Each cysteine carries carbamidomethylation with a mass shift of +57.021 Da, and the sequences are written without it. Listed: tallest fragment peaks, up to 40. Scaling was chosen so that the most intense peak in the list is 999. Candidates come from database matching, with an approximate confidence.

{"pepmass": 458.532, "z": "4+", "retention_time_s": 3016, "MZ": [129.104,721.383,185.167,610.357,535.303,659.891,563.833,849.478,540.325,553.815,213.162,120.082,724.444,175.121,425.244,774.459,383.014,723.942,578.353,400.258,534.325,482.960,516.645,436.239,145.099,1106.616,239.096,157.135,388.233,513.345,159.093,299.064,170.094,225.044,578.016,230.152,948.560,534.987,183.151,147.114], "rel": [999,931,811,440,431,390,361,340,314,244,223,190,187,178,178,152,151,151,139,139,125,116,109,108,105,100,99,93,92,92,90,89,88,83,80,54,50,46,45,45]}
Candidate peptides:
- VLATKVLGTVKWFNVR (low)
- VIATKVLGTVKWFNVR (low)
Leucine and isoleucine cannot be told apart here.
Measured neutral mass: 1830.099 Da
Peak labels for the first candidate:
* 120.082 = F immonium
* 159.093 = W immonium
* 175.121 = y1
* 185.167 = a2
* 213.162 = b2
* 230.152 = internal TK
* 388.233 = y3
* 400.258 = internal ATKV
* 425.244 = y6++
* 482.960 = y12+++
* 513.345 = b5
* 516.645 = y13+++
* 535.303 = y4
* 540.325 = y14+++
* 553.815 = y9++
* 578.016 = y15+++
* 578.353 = y15+++ 13C
* 610.357 = y10++
* 659.891 = y11++
* 721.383 = y5
* 723.942 = y12++
* 724.444 = y12++ 13C
* 774.459 = y13++
* 849.478 = y6
* 948.560 = y7
* 1106.616 = y9

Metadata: The sample analysed here came from Homo sapiens. Digest: trypsin. The data were collected using HCD fragmentation.